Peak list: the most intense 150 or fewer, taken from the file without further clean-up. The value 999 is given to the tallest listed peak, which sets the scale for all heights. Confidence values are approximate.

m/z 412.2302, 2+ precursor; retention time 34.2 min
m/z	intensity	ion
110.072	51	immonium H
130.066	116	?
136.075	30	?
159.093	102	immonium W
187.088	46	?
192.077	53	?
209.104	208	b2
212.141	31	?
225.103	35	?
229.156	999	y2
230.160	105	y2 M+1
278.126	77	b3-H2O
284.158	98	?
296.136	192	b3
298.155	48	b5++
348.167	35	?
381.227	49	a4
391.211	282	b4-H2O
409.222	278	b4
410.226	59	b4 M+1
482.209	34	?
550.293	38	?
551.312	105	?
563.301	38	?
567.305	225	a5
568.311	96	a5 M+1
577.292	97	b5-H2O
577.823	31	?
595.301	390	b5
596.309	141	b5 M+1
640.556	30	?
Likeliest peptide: AHSLWPL, 95%
Modifications: none
Precursor error: +8.5 ppm
Backbone bonds with an ion: 4 of 6
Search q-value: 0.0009
Precursor neutral mass: 822.446 Da
Specificity: one end was not made by the enzyme

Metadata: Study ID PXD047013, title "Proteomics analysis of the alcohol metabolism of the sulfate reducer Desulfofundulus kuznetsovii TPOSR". Organism(s): Desulfofundulus sp. TPOSR. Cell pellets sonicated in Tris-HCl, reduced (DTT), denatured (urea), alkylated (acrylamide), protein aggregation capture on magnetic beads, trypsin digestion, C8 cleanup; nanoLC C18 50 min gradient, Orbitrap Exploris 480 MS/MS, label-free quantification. The sample: strain: TPOSR (DSM 110707); genome: GCF_011393055.1; material: cells; treatment: methanol (20 mM) as electron donor; time: mid-exponential phase. Proteins were proteolysed with trypsin. Instrument and fragmentation method: Orbitrap Exploris 480, HCD.